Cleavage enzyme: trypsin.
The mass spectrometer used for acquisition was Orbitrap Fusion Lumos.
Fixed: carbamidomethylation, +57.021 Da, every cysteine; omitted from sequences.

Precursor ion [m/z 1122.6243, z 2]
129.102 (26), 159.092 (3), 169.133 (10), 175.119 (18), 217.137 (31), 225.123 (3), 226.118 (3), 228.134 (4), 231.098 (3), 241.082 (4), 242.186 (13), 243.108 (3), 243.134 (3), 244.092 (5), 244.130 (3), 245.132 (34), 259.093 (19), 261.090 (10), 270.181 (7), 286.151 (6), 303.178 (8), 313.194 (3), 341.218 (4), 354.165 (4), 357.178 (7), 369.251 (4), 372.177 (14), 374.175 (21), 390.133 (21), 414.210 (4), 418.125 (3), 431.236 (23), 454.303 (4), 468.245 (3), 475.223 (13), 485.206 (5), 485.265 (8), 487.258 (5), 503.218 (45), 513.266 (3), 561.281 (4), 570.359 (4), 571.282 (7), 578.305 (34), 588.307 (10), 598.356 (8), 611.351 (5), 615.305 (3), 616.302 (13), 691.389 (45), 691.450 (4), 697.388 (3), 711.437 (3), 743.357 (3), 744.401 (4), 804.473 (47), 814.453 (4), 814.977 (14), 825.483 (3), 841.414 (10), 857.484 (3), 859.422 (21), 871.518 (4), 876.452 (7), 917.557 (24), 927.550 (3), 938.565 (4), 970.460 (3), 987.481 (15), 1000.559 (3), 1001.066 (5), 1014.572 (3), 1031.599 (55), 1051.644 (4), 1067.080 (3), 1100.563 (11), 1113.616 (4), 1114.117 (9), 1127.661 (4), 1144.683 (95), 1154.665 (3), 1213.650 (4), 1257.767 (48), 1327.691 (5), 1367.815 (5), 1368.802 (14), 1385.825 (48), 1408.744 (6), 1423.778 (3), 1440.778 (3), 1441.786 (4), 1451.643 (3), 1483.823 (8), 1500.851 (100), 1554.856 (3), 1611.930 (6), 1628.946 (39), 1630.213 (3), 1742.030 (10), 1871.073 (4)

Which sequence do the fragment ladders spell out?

Precursor m/z = 1122.6243, charge = 2+, neutral mass = 2243.234 Da.

Start at 19.018 (water plus a proton) and follow the y series from the C-terminus:
y1 175.119: +156.101 = R
y2 303.178: +128.059 = Q
y3 431.236: +128.058 = Q
y4 578.305: +147.069 = F
y5 691.389: +113.084 = L/I
y6 804.473: +113.084 = L/I
y7 917.557: +113.084 = L/I
y8 1031.599: +114.042 = N
y9 1144.683: +113.084 = L/I
y10 1257.767: +113.084 = L/I
y11 1385.825: +128.058 = Q
y12 1500.851: +115.026 = D
y13 1628.946: +128.095 = K
y14 1742.030: +113.084 = L/I
y15 1871.073: +129.043 = E
Last y ion to whole peptide (MH+): 373.17 = an unassigned stretch

Take a proton (1.007) as the start and read the b series from the N-terminus:
b2 245.132: +244.125 = a gap that may be F + P, or L/I + M (this step gives no order)
b3 374.175: +129.043 = E
b4 503.218: +129.043 = E
b5 616.302: +113.084 = L/I
b6 744.401: +128.099 = K
b7 859.422: +115.021 = D
b8 987.481: +128.059 = Q
b9 1100.563: +113.082 = L/I
b10 1213.650: +113.087 = L/I
b11 1327.691: +114.041 = N
b12 1440.778: +113.087 = L/I

Reading, N- to C-terminus: [244.125]EELKDQLLNLLLFQQR (unresolved stretches are given as masses). Mass does not tell L from I, so L stands for either.

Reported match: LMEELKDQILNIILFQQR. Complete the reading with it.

Gap 244.125 -> LM (244.125)
Calculated mass 2243.235 Da; observed 2243.234 Da.

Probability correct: 99%
Marked peaks: 175.119 (y1), 217.137 (a2), 225.123 (EL-H2O internal), 228.134 (LN internal), 231.098 (EE-CO internal), 241.082 (EE-H2O internal), 242.186 (LK internal), 243.134 (EL internal), 244.092 (DQ internal), 244.130 (KD internal), 245.132 (b2), 259.093 (EE internal), 261.090 (ME internal), 286.151 (y2-NH3), 303.178 (y2), 341.218 (ILN internal), 354.165 (EEL-H2O internal), 357.178 (DQI internal), 372.177 (EEL internal), 374.175 (b3), 390.133 (MEE internal), 414.210 (y3-NH3), 431.236 (y3), 454.303 (ILNI internal), 475.223 (a4), 485.206 (b4-H2O), 503.218 (b4), 561.281 (y4-NH3), 578.305 (y4), 588.307 (a5), 616.302 (b5), 691.389 (y5), 744.401 (b6), 804.473 (y6), 814.977 (y13 2+), 841.414 (b7-H2O), 859.422 (b7), 871.518 (y14 2+), 917.557 (y7), 970.460 (b8-NH3), 987.481 (b8), 1000.559 (y16 2+), 1001.066 (y16 2+ isotope), 1014.572 (y8-NH3), 1031.599 (y8), 1100.563 (b9), 1113.616 (p-H2O 2+), 1114.117 (p-NH3 2+), 1127.661 (y9-NH3), 1144.683 (y9), 1213.650 (b10), 1257.767 (y10), 1327.691 (b11), 1368.802 (y11-NH3), 1385.825 (y11), 1440.778 (b12), 1441.786 (b12 isotope), 1483.823 (y12-NH3), 1500.851 (y12), 1611.930 (y13-NH3), 1628.946 (y13), 1742.030 (y14), 1871.073 (y15)